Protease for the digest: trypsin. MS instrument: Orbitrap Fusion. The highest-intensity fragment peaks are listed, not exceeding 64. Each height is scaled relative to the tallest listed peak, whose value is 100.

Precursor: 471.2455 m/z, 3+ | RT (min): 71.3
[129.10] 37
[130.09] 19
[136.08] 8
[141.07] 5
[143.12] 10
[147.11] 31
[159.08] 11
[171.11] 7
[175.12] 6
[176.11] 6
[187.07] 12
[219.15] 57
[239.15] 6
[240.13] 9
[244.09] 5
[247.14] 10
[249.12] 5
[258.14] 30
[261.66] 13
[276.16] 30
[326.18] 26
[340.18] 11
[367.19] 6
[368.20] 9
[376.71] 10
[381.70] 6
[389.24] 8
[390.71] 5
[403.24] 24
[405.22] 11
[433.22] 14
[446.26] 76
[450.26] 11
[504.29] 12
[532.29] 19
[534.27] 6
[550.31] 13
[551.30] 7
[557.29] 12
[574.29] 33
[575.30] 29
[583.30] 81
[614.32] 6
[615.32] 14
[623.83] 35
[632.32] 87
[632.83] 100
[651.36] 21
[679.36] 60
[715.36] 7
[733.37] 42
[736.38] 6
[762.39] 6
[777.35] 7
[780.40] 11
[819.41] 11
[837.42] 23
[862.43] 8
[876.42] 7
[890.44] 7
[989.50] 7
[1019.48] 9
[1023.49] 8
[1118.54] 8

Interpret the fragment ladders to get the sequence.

Precursor record: m/z 471.2455 | charge 3+ | neutral mass 1410.715 Da.

From the C-terminus, the y series, with water plus one proton (19.018) as its origin:
y1 147.11: +128.09 = K
y2 276.16: +129.05 = E
y3 389.24: +113.08 = L/I
y4 446.26: +57.02 = G
y5 575.30: +129.04 = E
y6 632.32: +57.02 = G
y7 733.37: +101.05 = T
The whole peptide (MH+) lies 678.35 above the last y ion, matching a gap, not read here

For the b series, read from the N-terminus and start from a proton (1.007):
b2 247.14: +246.13 = a gap (could be F + V, in either order)
b3 403.24: +156.10 = R
b4 550.31: +147.07 = F
b5 679.36: +129.05 = E
b6 780.40: +101.04 = T
b7 837.42: +57.02 = G
b(n) 1023.49: +186.07 = a gap (could be W, or A + D, or E + G, in either order)
MH+ less water exceeds the last b ion by 370.22, corresponding to a gap, not read here

Sequence with mass gaps: {246.13}RFETGEGLEK. Any L could be I.

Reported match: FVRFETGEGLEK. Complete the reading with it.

FV accounts for the 246.13 gap (calc. 246.137).
The whole peptide comes to 1410.714 Da, against 1410.715 measured.

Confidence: 99%
Annotation:
y1-H2O	129.10
y1-NH3	130.09
TG-H2O internal	141.07
GL-CO internal	143.12
y1	147.11
TG internal	159.08
GL internal	171.11
GE internal	187.07
a2	219.15
GEG internal	244.09
b2	247.14
y2-H2O	258.14
y2	276.16
b5^2	340.18
y7^2	367.19
b6-H2O^2	381.70
y3	389.24
b6^2	390.71
b3	403.24
RFE internal	433.22
y4	446.26
VRFE internal	532.29
RFET internal	534.27
b4	550.31
y5-H2O	557.29
y10-H2O^2	574.29
y5	575.30
y10^2	583.30
y6-H2O	614.32
y11-H2O^2	623.83
y6	632.32
y11^2	632.83
a5	651.36
b5	679.36
y7-H2O	715.36
y7	733.37
b6-H2O	762.39
b6	780.40
b7-H2O	819.41
b7	837.42
b9	1023.49